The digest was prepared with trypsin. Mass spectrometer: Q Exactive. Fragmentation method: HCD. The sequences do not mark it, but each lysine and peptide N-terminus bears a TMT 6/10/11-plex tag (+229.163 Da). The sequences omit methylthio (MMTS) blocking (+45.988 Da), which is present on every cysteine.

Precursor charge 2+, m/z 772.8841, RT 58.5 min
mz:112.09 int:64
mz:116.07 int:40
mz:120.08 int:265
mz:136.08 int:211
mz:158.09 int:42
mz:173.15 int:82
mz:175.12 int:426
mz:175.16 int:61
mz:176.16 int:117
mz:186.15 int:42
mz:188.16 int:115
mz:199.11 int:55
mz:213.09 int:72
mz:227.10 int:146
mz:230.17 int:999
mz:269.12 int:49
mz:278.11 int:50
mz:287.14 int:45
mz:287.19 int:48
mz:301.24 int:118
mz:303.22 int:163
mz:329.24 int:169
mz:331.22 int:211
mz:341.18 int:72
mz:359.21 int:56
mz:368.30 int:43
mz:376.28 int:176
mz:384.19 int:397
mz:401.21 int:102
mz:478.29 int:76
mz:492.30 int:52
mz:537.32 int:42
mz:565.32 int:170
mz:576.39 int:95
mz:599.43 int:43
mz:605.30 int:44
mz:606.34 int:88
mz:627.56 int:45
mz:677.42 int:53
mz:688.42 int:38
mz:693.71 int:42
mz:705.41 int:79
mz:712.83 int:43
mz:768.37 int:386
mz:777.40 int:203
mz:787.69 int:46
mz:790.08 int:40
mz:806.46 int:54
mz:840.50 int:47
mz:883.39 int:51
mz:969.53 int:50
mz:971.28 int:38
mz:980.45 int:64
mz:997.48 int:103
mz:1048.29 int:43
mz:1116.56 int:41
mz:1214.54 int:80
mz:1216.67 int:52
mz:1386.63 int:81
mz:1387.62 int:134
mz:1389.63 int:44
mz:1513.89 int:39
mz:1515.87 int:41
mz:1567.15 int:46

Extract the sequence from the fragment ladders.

The precursor, m/z 772.8841 with charge state 2+, has neutral mass 1543.754 Da.

Beginning at water plus a proton (19.018), read the y ions from the C-terminus:
y1 175.12: +156.10 = R
y3 401.21: +226.09 = a gap that could be E + P
y5 605.30: +204.09 = a gap that could be F + G
y6 768.37: +163.07 = Y
y7 883.39: +115.02 = D
y8 980.45: +97.06 = P
y10 1214.54: +234.09 = a gap that could be A + Y, or F + S
What remains between the final y ion and the whole peptide (MH+)? 330.22 = T with the terminal +229.16

The b series goes from the N-terminus, and its starting value is a proton (1.007):
b1 331.22: +330.21 = T with the terminal +229.16
b2 478.29: +147.07 = F
b3 565.32: +87.03 = S
b5 777.40: +212.08 = a gap that could be D + P
b7 997.48: +220.08 = a gap that could be G + Y

b 997.48 plus y 605.30 differs from the neutral mass plus two protons by 57.01 = G
b 997.48 plus y 401.21 differs from the neutral mass plus two protons by 147.08 = F

Result: TFSPDYGF<gap 226.09>R, incomplete where a mass is shown.

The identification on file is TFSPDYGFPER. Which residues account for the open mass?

226.09: PE, 226.095 by calculation
Peptide mass: 1543.751 Da (calculated).

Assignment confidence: almost certain, 99%
Assigned peaks:
112.09 → imm(R-NH3)
120.08 → imm(F)
136.08 → imm(Y)
158.09 → y1-NH3
175.12 → y1
199.11 → int(PE-CO)
213.09 → int(PD)
227.10 → int(PE)
230.17 → tag ion
287.14 → y2-NH3
303.22 → a1
331.22 → b1
384.19 → y3-NH3
401.21 → y3
478.29 → b2
537.32 → a3
565.32 → b3
605.30 → y5
768.37 → y6
777.40 → b5
883.39 → y7
980.45 → y8
997.48 → b7
1214.54 → y10